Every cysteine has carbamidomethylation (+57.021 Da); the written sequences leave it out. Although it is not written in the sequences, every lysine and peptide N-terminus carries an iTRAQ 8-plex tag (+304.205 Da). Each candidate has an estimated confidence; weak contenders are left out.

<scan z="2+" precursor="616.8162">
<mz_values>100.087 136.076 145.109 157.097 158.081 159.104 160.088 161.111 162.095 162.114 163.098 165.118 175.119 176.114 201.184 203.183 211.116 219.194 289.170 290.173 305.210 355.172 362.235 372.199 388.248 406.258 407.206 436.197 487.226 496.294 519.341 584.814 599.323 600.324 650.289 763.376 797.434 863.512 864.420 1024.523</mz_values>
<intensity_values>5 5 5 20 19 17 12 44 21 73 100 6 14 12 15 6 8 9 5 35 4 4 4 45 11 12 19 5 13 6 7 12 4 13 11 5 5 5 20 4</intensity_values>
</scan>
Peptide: TIYDNM(ox)R
Probability correct: 0.90
Molecular formula: C45[13C]7H85N14[15N]O17S
Error: +0.4 ppm
Backbone bonds with an ion: 4 of 6
From protein: Iron starvation induced protein (ISIP2A, B7FYL2)
Peak identities: 136.076: Y immonium, 175.119: y1, 305.210: cleaved tag, 372.199: y3-64, 406.258: b1, 436.197: y3, 487.226: y4-64, 519.341: b2, 584.814: p-64^2, 650.289: y5-64, 763.376: y6-64, 797.434: b4

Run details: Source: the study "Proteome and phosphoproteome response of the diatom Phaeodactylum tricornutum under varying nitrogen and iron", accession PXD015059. The sample originates from Phaeodactylum tricornutum. Experimental condition: material: cells. Protein cleavage by trypsin. Instrument = LTQ Orbitrap Velos.